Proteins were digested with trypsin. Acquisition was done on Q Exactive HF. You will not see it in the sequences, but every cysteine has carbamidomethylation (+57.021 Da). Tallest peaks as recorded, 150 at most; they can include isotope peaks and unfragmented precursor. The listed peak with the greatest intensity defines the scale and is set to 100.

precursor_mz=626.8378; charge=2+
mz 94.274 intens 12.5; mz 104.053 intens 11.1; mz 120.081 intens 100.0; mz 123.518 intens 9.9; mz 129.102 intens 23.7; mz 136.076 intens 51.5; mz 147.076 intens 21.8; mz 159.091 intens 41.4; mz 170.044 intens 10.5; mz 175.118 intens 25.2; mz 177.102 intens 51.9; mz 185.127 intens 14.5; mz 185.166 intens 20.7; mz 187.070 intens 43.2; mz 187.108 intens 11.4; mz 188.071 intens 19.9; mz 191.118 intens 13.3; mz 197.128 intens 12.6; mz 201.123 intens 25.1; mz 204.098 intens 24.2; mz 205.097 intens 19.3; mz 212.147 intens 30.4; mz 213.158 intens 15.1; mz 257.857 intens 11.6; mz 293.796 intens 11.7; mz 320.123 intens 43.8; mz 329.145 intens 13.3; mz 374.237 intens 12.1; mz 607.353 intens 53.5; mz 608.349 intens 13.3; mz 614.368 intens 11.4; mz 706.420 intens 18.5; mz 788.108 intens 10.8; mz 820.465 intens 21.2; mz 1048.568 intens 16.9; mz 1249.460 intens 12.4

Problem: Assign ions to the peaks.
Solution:
| m/z | ion |
|---|---|
| 120.081 | Imm-F |
| 175.118 | y1 |
| 177.102 | a2 |
| 185.166 | internal-VI-28 |
| 205.097 | b2 |
| 213.158 | internal-VI |
| 320.123 | b3 |
| 607.353 | y5 |
| 706.420 | y6 |
| 820.465 | y7 |
| 1048.568 | y9 |

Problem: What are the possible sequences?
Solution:
1. GFDLNVITAFR, 0.99

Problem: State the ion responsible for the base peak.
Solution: The ion Imm-F gives the peak at m/z 120.081; it corresponds to the immonium ion of phenylalanine.

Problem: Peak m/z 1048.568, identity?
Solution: Peak m/z 1048.568 -> y9: the last 9 residues (DLNVITAFR), charge 1+.

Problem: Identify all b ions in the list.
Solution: b2 and b3.